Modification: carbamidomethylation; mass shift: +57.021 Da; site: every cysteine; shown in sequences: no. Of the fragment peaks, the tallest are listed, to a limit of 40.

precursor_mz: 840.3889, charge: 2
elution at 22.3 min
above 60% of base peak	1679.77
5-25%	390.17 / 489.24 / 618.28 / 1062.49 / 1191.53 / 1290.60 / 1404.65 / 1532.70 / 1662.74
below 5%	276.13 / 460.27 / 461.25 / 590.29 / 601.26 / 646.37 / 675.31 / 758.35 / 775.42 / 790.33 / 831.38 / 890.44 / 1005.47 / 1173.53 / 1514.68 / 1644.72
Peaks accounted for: 460.27 y4, 646.37 y6, 775.42 y7, 890.44 y8, 1005.47 y9, 1062.49 y10, 1191.53 y11, 1290.60 y12, 1404.65 y13, 1532.70 y14, 276.13 b2, 390.17 b3, 489.24 b4, 618.28 b5, 675.31 b6, 790.33 b7, 1173.53 y11-H2O, 1514.68 y14-H2O, 758.35 y14-NH3++, 601.26 b5-NH3, 461.25 a4, 590.29 a5, 831.38 parent-H2O++, 1679.77 parent
Possible peptides: {"FQNVEGDDESVELAK": "99%"}
Monoisotopic mass: 1678.7686 Da | Matched intensity: 92% | Bond coverage: 10 of 14 | Protein: Mannitol-1-phosphate 5-dehydrogenase (PDIGIT_LOCUS10693, A0A9W4XR37) | Residues: 338-352 | Neutral mass: 1678.763 Da | Stretches of unproven order: S10-V11, E12-K15

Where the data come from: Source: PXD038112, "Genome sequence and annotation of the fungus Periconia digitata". The sample under study is from Periconia digitata. The sample: strain: Y3 (CNCM I-4278); material: mycelium. Digest: trypsin. The measurements were made on timsTOF Pro.